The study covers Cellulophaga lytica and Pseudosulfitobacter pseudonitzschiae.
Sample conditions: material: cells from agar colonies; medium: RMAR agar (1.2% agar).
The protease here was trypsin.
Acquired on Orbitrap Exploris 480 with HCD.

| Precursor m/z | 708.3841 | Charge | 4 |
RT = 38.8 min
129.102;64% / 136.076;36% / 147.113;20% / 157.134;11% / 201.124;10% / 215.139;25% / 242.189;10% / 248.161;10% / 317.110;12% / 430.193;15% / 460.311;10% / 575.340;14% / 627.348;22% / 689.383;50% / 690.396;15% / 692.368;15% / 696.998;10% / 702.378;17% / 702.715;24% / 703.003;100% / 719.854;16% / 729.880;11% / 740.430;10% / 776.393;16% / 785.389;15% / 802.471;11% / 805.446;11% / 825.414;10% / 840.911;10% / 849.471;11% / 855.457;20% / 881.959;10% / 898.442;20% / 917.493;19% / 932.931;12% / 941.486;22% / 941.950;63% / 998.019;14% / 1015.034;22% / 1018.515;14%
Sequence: ALKNEAIDYLLKPIDTDDLNDTIVK
How sure: firm, 99%
Formula: C126H208N30O43 | Calculated mass: 2829.5012 Da | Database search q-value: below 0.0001 | Protein match: Two component transcriptional regulator, LytTR family (Celly_1673, F0RAU1) | Protein positions: 90-114 | Taxon: Cellulophaga lytica | Observed mass: 2829.507 Da | Order not fixed by the main ion series: A1-A6, L10-K12, P13-D15, T16-D17, T22-V24
Ion assignments:
y1-H2O 129.102
Imm-Y 136.076
y1 147.113
a2 157.134
y4 460.311
y5 575.340
b6 627.348
y6 689.383
y13^2+ 729.880
b7 740.430
y7 802.471
b15^2+ 849.471
b8 855.457
y8 917.493
b18^2+ 1015.034
b9 1018.515